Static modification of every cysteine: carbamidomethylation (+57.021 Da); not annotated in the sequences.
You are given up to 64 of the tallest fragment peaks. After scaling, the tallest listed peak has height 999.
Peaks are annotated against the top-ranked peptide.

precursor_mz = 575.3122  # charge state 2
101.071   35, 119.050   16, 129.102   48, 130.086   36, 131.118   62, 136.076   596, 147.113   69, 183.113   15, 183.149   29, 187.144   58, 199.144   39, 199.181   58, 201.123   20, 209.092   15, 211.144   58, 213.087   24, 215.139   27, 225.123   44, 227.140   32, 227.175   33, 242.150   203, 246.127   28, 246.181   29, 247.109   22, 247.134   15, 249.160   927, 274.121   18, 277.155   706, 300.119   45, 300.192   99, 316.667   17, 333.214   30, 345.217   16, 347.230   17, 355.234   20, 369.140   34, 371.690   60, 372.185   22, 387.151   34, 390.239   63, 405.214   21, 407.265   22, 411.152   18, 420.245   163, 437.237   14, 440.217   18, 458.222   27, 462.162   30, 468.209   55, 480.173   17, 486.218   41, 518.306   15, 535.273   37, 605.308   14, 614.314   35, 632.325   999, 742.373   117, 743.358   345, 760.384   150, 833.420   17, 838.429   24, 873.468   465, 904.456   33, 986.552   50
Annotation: 147.113 -> y1+; 246.181 -> y2+; 333.214 -> y3+; 420.245 -> y4+; 535.273 -> y5+; 632.325 -> y6+; 316.667 -> y6++; 760.384 -> y7+; 873.468 -> y8+; 437.237 -> y8++; 986.552 -> y9+; 277.155 -> b2+; 390.239 -> b3+; 129.102 -> y1-H2O+; 130.086 -> y1-NH3+; 614.314 -> y6-H2O+; 742.373 -> y7-H2O+; 743.358 -> y7-NH3+; 371.690 -> y7-H2O++; 372.185 -> y7-NH3++; 249.160 -> a2+; 199.181 -> int. LI-CO; 213.087 -> int. PD; 227.175 -> int. LI; 242.150 -> int. IQ; 300.119 -> int. PDS; 355.234 -> int. LIQ; 387.151 -> int. PDSS; 486.218 -> int. PDSSV; 101.071 -> immonium Q; 136.076 -> immonium Y
Best hit: YLIQPDSSVK 99%
PTMs: none; Chemical formula: C52H84N12O17; Calculated monoisotopic mass: 1148.6077 Da; Error: +1.8 ppm; Bond coverage: 9 of 9; Source protein: Fibrinogen beta chain (FGB, P02675); Species: Homo sapiens; Observed mass: 1148.610 Da; Stretches of unproven order: none

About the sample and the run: Species of origin: Homo sapiens. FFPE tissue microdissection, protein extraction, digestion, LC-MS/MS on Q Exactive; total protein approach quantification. Sample details: material: colorectal tissue, microdissected cells (FFPE); clinical group: normal mucosa. Fragmentation was done with HCD.